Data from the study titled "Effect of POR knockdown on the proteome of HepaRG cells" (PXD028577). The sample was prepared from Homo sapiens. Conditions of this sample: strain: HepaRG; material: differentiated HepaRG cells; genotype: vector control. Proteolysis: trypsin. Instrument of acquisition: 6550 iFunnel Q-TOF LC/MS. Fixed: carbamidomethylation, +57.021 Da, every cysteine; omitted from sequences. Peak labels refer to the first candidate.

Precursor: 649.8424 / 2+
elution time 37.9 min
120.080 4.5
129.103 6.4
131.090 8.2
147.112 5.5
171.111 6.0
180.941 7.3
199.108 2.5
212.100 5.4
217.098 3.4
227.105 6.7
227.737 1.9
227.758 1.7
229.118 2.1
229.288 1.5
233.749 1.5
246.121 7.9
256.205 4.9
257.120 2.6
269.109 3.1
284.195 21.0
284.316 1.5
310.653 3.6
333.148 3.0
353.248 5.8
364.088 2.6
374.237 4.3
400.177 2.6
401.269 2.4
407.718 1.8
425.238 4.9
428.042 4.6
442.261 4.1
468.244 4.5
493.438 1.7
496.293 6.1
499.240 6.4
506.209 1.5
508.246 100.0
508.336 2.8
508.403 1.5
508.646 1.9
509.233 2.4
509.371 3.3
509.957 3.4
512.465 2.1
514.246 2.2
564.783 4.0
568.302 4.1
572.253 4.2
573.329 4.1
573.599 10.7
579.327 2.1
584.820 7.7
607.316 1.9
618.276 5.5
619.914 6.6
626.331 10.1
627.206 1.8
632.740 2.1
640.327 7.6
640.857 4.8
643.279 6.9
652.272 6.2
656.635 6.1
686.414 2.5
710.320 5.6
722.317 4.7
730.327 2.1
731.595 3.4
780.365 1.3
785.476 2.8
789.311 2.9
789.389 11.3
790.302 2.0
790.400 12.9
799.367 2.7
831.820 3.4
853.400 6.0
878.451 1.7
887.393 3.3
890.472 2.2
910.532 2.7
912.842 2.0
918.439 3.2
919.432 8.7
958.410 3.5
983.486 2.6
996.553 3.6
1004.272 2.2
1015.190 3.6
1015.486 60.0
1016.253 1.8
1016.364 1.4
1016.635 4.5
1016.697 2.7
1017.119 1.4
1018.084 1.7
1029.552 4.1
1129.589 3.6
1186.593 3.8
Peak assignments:
147.112  y1 +K
626.331  y5
789.389  y6 +Y
918.439  y7 +E
1015.486  y8 +P
508.246  y8++
564.783  y9++ +I
171.111  b2 +LG
284.195  b3 +I
129.103  y1-H2O
499.240  y8-H2O++
256.205  a3
120.080  Imm-F
Putative peptide: LGIPEYFNFAK
Chance of being right: 99%
PTMs: none
Formula: C64H91N13O16
Monoisotopic mass: 1297.6707 Da
Mass error: -0.3 ppm
Intensity explained: 43%
Cleavages seen: 6 of 10